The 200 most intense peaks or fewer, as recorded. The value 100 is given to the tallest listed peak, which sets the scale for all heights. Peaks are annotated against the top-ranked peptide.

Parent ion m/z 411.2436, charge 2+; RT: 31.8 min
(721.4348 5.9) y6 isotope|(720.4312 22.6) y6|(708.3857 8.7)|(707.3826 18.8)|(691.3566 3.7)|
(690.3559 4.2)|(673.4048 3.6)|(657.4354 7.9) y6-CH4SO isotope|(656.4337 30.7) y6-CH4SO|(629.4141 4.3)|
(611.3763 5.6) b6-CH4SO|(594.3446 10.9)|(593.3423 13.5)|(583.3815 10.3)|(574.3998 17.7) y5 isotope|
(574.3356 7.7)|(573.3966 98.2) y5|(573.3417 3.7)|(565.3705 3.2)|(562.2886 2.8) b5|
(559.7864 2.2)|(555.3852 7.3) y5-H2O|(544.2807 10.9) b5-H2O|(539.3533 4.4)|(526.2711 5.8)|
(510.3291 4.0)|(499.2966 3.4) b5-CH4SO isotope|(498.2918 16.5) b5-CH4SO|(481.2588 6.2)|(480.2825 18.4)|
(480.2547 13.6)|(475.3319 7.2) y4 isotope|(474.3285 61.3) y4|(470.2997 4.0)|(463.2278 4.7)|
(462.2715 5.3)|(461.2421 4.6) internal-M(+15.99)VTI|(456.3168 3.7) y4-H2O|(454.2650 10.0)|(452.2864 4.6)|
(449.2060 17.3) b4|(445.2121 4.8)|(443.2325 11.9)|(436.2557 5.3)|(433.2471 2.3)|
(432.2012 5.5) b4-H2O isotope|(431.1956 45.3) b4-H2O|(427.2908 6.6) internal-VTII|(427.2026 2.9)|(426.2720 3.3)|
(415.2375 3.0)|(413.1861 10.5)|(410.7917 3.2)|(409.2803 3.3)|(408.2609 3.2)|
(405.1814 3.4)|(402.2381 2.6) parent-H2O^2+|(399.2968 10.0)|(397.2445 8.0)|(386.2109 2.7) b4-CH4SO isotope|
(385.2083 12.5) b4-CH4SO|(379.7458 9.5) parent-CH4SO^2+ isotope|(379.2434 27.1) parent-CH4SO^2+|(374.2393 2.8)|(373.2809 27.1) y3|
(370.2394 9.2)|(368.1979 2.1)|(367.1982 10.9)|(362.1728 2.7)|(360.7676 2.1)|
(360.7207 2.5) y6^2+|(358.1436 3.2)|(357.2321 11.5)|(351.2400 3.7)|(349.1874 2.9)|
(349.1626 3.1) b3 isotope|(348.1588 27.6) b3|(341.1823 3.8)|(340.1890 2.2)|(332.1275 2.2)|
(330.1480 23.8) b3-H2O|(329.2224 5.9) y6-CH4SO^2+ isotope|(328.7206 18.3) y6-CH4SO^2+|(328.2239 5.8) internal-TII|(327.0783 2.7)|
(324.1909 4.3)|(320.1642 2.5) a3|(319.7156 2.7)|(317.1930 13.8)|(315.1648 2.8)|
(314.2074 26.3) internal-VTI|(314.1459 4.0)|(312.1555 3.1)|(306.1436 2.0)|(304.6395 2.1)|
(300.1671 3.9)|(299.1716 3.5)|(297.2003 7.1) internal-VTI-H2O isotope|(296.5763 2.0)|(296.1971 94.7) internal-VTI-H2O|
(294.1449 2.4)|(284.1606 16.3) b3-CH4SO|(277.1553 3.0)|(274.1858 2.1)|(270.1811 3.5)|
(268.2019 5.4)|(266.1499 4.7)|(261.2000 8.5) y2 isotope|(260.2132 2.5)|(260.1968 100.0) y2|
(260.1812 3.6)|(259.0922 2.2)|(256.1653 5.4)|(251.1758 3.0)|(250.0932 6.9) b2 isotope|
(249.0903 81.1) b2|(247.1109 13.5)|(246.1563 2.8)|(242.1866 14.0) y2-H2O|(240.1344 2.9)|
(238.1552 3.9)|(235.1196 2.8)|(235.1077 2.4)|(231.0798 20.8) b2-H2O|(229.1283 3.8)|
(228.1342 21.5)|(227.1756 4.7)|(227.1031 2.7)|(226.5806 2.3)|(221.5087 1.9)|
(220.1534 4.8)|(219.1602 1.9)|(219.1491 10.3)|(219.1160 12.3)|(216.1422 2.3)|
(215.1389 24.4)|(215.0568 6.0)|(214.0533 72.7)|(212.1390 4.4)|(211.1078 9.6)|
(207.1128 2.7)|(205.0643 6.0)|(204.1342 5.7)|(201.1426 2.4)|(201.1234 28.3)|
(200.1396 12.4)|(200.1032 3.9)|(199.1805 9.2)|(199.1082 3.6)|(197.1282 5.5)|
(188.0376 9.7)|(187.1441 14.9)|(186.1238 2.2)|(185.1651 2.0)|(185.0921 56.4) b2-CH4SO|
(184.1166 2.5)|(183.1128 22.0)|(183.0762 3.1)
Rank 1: TM(+15.99)VTIIK 99%
Monoisotopic mass: 820.4728 Da; Error: -0.2 ppm; Cleavages seen: 5 of 6; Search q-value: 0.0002; Source protein: Phosphate-specific transport system accessory protein PhoU (phoU, Q8KDZ4); Taxon: Chlorobaculum tepidum; Measured neutral mass: 820.473 Da

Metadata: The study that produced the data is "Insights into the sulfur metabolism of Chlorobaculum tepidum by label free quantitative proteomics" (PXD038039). The sample was taken from Chlorobaculum tepidum TLS. Sample details: material: extracellular sulfur globules; time: 20 hours post incubation. Cleavage enzyme: trypsin. Fragmentation | HCD.